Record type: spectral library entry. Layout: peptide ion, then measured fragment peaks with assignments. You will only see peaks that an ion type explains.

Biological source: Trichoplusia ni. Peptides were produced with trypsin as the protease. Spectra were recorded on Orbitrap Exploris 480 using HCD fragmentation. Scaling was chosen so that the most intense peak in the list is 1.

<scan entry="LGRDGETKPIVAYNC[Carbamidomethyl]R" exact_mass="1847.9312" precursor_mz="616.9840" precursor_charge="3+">
<productMz>175.121 183.151 211.145 212.141 230.152 310.215 420.225 432.171 449.194 468.752 477.757 496.755 534.301 583.835 600.315 612.260 628.309 683.297 701.365 711.349 729.358 782.367 857.454 895.450 992.505</productMz>
<intensity>0.055 0.580 0.293 0.034 0.051 0.076 0.050 0.041 0.052 0.087 0.195 0.109 0.078 0.049 0.067 0.212 0.317 0.668 0.129 0.099 0.266 1.000 0.677 0.278 0.654</intensity>
<ion>"y1" "internal-PI-CO" "internal-PI" "internal-TK-H2O" "internal-TK" "internal-PIV" "b8-H2O(2+)" "y3-NH3" "y3" "b9-H2O(2+)" "b9(2+)" "y8(2+)" "b10(2+)" "b11(2+)" "a6" "y4" "b6" "y5" "a7" "b7-H2O" "b7" "y6" "b8" "y7" "y8"</ion>
</scan>
Match probability: 99%